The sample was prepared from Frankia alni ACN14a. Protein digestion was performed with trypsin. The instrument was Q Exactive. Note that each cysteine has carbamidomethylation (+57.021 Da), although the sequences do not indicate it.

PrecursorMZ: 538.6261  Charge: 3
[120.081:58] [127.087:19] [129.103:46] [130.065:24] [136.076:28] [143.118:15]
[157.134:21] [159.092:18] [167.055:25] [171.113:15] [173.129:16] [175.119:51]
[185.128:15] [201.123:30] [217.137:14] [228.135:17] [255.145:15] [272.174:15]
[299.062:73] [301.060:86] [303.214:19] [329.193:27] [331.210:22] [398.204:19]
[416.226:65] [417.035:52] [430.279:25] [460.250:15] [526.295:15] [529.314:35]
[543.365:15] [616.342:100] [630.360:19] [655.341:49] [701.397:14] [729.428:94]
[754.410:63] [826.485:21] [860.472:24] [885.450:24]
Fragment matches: 175.12 -> y1, 272.17 -> y2, 329.19 -> y3, 416.23 -> y4, 529.31 -> y5, 616.34 -> y6, 729.43 -> y7, 860.47 -> y8, 655.34 -> b6, 754.41 -> b7, 885.45 -> b8, 255.15 -> y2-NH3, 201.12 -> a2, 398.20 -> int. PSNV
Match: DLKPSNVMLSLSGPR - 0.99
Mods: none; Molecular formula: C69H120N20O22S; Calculated monoisotopic mass: 1612.8607 Da; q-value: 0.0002; Protein match: Serine-threonine protein kinase (FRAAL6745, Q0RB20); Residues: 164-178; Organism: Frankia alni; Precursor neutral mass: 1612.856 Da; Order taken from the database: D1-N6